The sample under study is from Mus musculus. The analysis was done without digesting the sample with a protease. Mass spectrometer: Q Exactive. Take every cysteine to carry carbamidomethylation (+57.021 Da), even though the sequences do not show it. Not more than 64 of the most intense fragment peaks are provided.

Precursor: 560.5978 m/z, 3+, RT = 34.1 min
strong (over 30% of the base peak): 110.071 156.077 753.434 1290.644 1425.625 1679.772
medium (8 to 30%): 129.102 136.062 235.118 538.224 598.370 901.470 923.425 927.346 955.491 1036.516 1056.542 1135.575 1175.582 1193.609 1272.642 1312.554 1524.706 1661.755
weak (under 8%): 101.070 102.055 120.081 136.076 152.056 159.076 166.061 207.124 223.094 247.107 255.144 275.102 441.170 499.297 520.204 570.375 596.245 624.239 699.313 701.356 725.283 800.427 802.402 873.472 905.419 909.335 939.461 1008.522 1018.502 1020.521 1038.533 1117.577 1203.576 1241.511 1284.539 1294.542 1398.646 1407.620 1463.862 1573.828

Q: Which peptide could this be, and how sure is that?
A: [Gln->pyro-Glu]-QYDPHTSDGRTAIVH - very strong

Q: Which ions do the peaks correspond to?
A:
  156.077 y1
  255.144 y2
  753.434 y7
  955.491 y9
  1056.542 y10
  1193.609 y11
  1290.644 y12
  275.102 b2
  624.239 b5
  725.283 b6
  927.346 b8
  1241.511 b11
  1312.554 b12
  1425.625 b13
  1524.706 b14
  1038.533 y10-H2O
  1175.582 y11-H2O
  1272.642 y12-H2O
  909.335 b8-H2O
  1294.542 b12-H2O
  1407.620 b13-H2O
  247.107 a2
  596.245 a5
  1679.772 parent
  207.124 PH-CO internal
  235.118 PH internal
  441.170 HTSD internal
  538.224 PHTSD internal
  101.070 Q immonium
  110.071 H immonium
  136.076 Y immonium